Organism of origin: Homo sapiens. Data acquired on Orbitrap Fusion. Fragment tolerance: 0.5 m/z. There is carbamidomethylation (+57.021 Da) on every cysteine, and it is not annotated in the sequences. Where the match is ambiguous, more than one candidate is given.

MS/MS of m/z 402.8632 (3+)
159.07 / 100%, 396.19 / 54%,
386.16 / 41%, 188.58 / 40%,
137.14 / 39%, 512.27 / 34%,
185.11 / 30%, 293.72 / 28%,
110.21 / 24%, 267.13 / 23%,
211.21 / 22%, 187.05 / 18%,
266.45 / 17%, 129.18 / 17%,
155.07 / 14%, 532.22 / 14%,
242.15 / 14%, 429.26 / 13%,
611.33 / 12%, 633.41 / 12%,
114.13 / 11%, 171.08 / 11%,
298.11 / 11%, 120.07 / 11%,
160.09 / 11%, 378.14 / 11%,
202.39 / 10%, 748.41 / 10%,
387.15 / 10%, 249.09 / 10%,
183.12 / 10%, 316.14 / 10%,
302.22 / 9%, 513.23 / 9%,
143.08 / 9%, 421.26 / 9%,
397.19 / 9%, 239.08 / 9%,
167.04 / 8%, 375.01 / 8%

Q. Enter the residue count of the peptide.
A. It has 9 residues.

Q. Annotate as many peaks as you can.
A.
185.11,y1 +R(+10.01)
316.14,y2 +M
159.07,y2 2+
429.26,y3 +L
267.13,b2 +HE
532.22,b4 +HQ
167.04,y1-H2O
249.09,b2-H2O
386.16,b3-H2O
239.08,a2
298.11,y2-H2O or b7 3+
387.15,b3-H2O isotope

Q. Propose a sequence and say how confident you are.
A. HEHQVM(+15.99)LMR(+10.01)
Match probability: 98%

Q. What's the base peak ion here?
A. m/z 159.07 is identified as y2 2+, representing the last 2 residues (MR), charge 2+.